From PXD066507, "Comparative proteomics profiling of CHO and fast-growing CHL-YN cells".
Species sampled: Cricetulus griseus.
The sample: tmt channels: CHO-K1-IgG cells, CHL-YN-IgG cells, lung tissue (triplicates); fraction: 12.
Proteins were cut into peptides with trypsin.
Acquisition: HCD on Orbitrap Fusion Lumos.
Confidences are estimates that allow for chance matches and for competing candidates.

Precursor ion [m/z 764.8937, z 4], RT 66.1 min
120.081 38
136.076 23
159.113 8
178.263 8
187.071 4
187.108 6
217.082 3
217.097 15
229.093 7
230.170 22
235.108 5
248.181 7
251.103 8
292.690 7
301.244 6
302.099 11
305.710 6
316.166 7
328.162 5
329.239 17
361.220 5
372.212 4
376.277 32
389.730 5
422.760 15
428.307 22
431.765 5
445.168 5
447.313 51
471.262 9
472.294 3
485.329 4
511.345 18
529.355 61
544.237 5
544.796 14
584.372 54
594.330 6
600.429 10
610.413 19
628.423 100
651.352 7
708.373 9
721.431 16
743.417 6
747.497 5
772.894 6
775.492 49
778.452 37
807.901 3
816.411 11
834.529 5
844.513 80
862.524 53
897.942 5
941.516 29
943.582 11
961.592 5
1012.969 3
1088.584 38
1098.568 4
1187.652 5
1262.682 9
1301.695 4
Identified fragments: y1 at 376.28, y2 at 447.31, y3 at 584.37, y3^2+ at 292.69, y4 at 721.43, y4^2+ at 361.22, y5 at 778.45, y5^2+ at 389.73, y6 at 941.52, y6^2+ at 471.26, y7 at 1088.58, y7^2+ at 544.80, y8 at 1187.65, y8^2+ at 594.33, y9 at 1301.70, y9^2+ at 651.35, y10^2+ at 708.37, y11^2+ at 772.89, y12^2+ at 816.41, y13^2+ at 897.94, y15^2+ at 1012.97, b1 at 329.24, b2 at 428.31, b3 at 529.36, b4 at 628.42, b5 at 775.49, b6 at 862.52, b7 at 961.59, b10 at 1262.68, y12-17^2+ at 807.90, b3-18 at 511.35, b4-18 at 610.41, b6-18 at 844.51, b7-18 at 943.58, a1 at 301.24, a4 at 600.43, a5 at 747.50, a6 at 834.53, internal SV-28 at 159.11, internal AD at 187.07, internal SV at 187.11, internal SE at 217.08, internal FS-18 at 217.10, internal NN at 229.09, internal FS at 235.11, internal YS at 251.10, internal ADD at 302.10, internal NNV at 328.16, internal SENN at 445.17, immonium F at 120.08, immonium Y at 136.08, intact tag at 230.17
Peptide matches:
#1 (tmt)-VVTVFSVADDYSENNVFYGHHAK(tmt) (very high, 99%)
Monoisotopic mass: 3055.5445 Da | Cleavages seen: 21 of 22 | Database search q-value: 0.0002